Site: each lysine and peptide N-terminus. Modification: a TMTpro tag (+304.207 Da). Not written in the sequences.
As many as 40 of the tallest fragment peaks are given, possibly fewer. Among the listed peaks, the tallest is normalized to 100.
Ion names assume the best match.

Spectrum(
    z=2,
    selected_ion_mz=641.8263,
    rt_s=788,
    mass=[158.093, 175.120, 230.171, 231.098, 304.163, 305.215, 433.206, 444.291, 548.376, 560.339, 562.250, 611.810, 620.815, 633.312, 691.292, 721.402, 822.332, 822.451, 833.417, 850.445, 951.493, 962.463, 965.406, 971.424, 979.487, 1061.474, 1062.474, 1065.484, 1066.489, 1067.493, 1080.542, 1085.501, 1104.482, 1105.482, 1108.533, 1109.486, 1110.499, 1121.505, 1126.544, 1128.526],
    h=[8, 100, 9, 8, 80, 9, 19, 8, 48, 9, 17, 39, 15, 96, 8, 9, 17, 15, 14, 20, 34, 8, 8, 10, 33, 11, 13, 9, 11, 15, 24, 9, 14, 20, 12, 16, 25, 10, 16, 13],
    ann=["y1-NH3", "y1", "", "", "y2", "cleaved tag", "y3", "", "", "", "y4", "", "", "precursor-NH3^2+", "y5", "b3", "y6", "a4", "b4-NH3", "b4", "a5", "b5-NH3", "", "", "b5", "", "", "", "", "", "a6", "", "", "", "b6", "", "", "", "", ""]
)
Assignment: RMEEEER
Confidence: 99%
Formula: C45[13C]7H88N14[15N]2O19S | Explained intensity: 61% | Species: Mus musculus

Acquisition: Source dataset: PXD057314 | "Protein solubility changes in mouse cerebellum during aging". Species: Mus musculus. Sample conditions: run type: fraction series; material: cerebellum; fraction: 20. Proteins were digested with trypsin. Setup: Orbitrap Exploris 480, HCD.